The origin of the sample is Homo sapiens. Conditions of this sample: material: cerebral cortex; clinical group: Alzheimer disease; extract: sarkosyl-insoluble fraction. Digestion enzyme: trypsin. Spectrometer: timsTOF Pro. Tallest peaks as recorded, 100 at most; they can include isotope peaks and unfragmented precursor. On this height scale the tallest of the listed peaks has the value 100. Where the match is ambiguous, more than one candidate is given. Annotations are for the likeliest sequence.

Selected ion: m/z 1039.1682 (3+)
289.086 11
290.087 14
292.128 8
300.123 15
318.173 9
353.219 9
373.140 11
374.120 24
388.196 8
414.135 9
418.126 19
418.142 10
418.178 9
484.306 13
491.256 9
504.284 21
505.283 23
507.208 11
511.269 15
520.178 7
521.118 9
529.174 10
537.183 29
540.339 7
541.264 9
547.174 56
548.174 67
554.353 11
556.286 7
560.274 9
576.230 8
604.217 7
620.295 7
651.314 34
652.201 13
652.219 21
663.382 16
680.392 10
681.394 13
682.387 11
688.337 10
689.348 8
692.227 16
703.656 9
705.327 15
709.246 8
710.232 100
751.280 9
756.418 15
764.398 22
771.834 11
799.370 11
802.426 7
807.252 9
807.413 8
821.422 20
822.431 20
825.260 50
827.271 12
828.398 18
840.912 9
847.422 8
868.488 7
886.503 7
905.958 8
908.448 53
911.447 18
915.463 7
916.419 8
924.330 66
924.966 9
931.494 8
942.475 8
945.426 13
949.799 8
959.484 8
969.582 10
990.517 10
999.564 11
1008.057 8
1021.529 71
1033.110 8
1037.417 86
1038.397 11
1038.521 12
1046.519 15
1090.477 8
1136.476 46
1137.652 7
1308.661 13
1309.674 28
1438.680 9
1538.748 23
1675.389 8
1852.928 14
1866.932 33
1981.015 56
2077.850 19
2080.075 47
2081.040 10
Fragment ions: 289.086 (b2); 318.173 (y3); 374.120 (int DEE); 418.126 (b3); 504.284 (y5); 507.208 (int EYDV); 511.269 (y10 2+); 537.183 (int DEEY); 547.174 (b4); 651.314 (y6); 692.227 (b5-H2O); 710.232 (b5); 764.398 (y7); 807.252 (b6-H2O); 821.422 (y8); 822.431 (y8 13C); 825.260 (b6); 908.448 (y9); 924.330 (b7); 924.966 (y18-H2O 2+); 990.517 (y19 2+); 1021.529 (y10); 1037.417 (b8); 1136.476 (b9); 1308.661 (y12); 1538.748 (y14); 1866.932 (y18)
Sequences that fit:
- (ac)-MDEEYDVIVLGTGLTEC(pam)ILSGIM(ox)SVNGK | secure
Mods: acetylation on the N-terminus, propionamide on C17 and oxidation on M23; Monoisotopic mass: 3114.4811 Da; Intensity explained: 49%; Bond coverage: 18 of 27; Protein match: Rab GDP dissociation inhibitor alpha (GDI1, P31150); Location: 1-28; Protein's organism: Homo sapiens; Order taken from the database: M1-D2, G11-L14, T15-E16, C17-I18, S24-V25, N26-K28